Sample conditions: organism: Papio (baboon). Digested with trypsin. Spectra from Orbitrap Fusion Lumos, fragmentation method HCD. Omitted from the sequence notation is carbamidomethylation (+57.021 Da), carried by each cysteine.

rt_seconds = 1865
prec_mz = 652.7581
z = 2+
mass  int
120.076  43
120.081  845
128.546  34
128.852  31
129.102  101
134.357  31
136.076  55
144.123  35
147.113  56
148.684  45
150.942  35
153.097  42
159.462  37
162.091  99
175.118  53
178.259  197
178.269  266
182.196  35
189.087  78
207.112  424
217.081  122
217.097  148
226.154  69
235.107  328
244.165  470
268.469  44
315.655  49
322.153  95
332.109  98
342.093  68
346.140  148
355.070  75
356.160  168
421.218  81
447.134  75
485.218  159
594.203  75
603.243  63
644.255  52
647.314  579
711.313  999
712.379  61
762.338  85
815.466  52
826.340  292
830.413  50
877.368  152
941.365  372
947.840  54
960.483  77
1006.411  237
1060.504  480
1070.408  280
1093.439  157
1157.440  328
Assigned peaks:
175.118 y_1
322.153 y_2
485.218 y_3
711.313 y_5
356.160 y_5++
826.340 y_6
941.365 y_7
1070.408 y_8
1157.440 y_9
235.107 b_2
594.203 b_5
421.218 y_3-CH4SO
647.314 y_5-CH4SO
762.338 y_6-CH4SO
877.368 y_7-CH4SO
1006.411 y_8-CH4SO
1093.439 y_9-CH4SO
217.097 b_2-H2O
346.140 b_3-H2O
207.112 a_2
189.087 int. SE-CO
217.081 int. SE
332.109 int. SED
447.134 int. SEDD
120.081 F immonium
136.076 Y immonium
Candidate: FSEDDPEYM(ox)R
Reliability: 99%
Lower-ranked matches: n/a
Precursor error: -0.8 ppm | Share of listed intensity explained: 70% | Cleavages seen: 8 of 9 | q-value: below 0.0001 | Measured neutral mass: 1303.502 Da | Stretches of unproven order: P6-E7